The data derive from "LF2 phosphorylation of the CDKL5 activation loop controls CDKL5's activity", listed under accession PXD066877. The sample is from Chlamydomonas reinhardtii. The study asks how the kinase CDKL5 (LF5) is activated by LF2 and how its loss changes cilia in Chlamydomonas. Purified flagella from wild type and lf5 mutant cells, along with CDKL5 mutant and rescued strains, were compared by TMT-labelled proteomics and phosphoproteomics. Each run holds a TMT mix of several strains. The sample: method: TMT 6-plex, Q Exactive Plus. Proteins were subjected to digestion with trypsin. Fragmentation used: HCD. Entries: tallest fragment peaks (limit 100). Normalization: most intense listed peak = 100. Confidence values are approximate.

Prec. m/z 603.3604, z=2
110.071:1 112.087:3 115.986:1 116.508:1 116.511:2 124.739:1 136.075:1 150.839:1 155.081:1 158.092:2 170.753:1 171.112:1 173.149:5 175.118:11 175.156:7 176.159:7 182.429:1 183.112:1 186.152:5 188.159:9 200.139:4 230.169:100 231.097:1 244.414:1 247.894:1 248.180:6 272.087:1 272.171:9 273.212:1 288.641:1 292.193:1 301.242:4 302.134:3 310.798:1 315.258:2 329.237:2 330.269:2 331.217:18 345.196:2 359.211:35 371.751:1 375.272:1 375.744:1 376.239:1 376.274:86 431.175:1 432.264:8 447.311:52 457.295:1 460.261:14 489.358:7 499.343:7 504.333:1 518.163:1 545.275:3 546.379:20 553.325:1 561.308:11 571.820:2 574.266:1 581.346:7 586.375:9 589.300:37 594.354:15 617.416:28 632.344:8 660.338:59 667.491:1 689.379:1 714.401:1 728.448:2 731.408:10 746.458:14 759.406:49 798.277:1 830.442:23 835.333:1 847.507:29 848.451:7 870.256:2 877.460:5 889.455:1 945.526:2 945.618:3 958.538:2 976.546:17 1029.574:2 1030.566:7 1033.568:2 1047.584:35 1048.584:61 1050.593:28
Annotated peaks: 376.274 y1 +K[TMT6plex], 447.311 y2 +A, 546.379 y3 +V, 617.416 y4 +A, 746.458 y5 +E, 847.507 y6 +T, 359.211 b1 +[TMT6plex]-E, 460.261 b2 +T, 589.300 b3 +E, 660.338 b4 +A, 759.406 b5 +V, 830.442 b6 +A, 728.448 y5-H2O, 331.217 a1, 432.264 a2, 561.308 a3, 632.344 a4, 731.408 a5, 594.354 precursor-H2O²⁺, 171.112 internal AV, 231.097 internal TE, 302.134 internal TEA, 230.169 tag ion
First choice: [TMT6plex]-ETEAVAK[TMT6plex]
Confidence in the match: almost certain
Molecular formula: C47[13C]8H94N10[15N]2O17; Calculated mass: 1204.7069 Da; Precursor error: -0.5 ppm; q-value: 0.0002; Species: Chlamydomonas reinhardtii; Measured neutral mass: 1204.706 Da; Order not shown by the fragments: none